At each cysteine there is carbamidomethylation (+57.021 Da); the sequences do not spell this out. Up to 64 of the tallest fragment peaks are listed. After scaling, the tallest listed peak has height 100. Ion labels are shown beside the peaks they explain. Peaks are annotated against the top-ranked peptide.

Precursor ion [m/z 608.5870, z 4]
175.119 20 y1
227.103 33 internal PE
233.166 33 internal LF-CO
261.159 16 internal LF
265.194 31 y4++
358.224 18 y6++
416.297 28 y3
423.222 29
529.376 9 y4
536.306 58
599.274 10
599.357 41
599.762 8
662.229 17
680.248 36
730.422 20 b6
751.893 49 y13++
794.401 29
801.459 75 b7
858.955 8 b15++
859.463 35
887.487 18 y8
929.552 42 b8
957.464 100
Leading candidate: LRFEALAKPELFEGDADLKIR
Estimated confidence: 90%
Mods: none
Chemical formula: C111H179N29O32
Theoretical neutral mass: 2430.3271 Da
Precursor error: -3.4 ppm
Share of listed intensity explained: 52%
From protein: Chaperone protein HtpG (htpG, Q88FB9)
Location: 49-69
Observed mass: 2430.319 Da
Stretches of unproven order: L1-L6, P9-E13, G14-D15, A16-D17, K19-I20

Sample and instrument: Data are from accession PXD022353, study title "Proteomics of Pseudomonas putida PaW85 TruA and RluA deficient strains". Organism(s): Pseudomonas putida KT2440. Recorded for this sample: strain: PaW85 (KT2440 isogenic); material: whole cells; genotype: truA deletion; medium: M9 glucose + casamino acids; time: mid-log phase. Peptides were produced with trypsin as the protease. Run on LTQ Orbitrap XL.